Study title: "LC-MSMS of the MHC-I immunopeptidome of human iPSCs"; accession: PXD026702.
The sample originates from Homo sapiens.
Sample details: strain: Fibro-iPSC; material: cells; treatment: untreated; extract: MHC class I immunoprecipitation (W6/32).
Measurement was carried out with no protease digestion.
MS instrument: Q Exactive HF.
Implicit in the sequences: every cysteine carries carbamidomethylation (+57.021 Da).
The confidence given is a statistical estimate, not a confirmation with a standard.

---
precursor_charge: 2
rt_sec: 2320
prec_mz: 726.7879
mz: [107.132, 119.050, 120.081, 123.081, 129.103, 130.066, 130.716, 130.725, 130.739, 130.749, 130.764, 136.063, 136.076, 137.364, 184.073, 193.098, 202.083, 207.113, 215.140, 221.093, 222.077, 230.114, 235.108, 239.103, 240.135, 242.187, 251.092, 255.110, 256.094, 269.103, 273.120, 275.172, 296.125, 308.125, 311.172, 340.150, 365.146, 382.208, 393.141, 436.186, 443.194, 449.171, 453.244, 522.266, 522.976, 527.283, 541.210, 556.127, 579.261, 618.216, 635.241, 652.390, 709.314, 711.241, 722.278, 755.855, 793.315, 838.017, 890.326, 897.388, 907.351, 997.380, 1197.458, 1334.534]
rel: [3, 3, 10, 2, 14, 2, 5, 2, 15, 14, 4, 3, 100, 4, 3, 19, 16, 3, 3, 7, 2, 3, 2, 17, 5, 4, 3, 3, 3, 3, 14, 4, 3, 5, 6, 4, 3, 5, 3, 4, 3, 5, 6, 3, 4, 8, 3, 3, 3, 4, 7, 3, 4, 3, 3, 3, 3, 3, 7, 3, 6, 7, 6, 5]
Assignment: NSAYGGDQNYSGYG
Probability correct: 0.99
Molecular formula: C61H81N17O25
Calculated monoisotopic mass: 1451.5590 Da
Precursor error: +1.6 ppm
Bonds covered: 7 of 13
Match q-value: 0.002
Organism: Homo sapiens
Precursor neutral mass: 1451.561 Da
Order taken from the database: N1-S2, G5-Q8, Y10-S11, Y13-G14
Peaks accounted for:
136.076	immonium Y
184.073	b2-H2O
202.083	b2
207.113	internal AY-CO
221.093	y2-H2O
235.108	internal AY
239.103	y2
255.110	b3-H2O
256.094	b3-NH3
273.120	b3
296.125	y3
308.125	internal YSG
365.146	y4-H2O
393.141	internal YGGD
436.186	b4
793.315	b8
890.326	b9-NH3
907.351	b9
1197.458	b12-NH3